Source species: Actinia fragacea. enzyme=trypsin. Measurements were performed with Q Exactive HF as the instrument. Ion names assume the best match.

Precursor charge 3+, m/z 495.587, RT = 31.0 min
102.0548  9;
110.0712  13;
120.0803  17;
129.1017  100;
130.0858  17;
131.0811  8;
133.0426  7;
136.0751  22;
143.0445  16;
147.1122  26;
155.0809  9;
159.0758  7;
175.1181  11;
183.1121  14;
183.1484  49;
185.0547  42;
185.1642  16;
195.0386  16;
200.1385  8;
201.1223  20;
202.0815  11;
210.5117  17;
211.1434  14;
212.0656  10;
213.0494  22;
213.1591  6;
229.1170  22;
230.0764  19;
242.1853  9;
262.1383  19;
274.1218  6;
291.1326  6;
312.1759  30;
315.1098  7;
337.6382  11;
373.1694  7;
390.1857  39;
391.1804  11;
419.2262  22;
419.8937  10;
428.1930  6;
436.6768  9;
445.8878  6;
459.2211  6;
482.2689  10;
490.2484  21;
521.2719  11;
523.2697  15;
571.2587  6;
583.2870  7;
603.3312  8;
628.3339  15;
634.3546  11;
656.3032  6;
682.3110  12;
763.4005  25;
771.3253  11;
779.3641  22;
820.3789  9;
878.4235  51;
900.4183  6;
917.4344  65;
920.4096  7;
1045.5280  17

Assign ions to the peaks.
* 102.0548 = immonium E
* 129.1017 = y1-H2O
* 130.0858 = y1-NH3
* 133.0426 = immonium C(cam)
* 147.1122 = y1
* 202.0815 = a2
* 212.0656 = b2-H2O
* 213.0494 = b2-NH3
* 230.0764 = b2
* 262.1383 = y2
* 315.1098 = internal PGC[Carbamidomethyl]
* 373.1694 = y3-H2O
* 391.1804 = y3
* 419.2262 = y11^3
* 428.1930 = internal PGC[Carbamidomethyl]L
* 459.2211 = y8^2
* 490.2484 = y4
* 523.2697 = y9^2
* 603.3312 = y5
* 628.3339 = y11^2
* 656.3032 = internal PGC[Carbamidomethyl]LVE
* 820.3789 = y7
* 917.4344 = y8
* 1045.5280 = y9

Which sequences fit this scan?
DNPIKPGC[Carbamidomethyl]LVEDK
ID confidence: 99%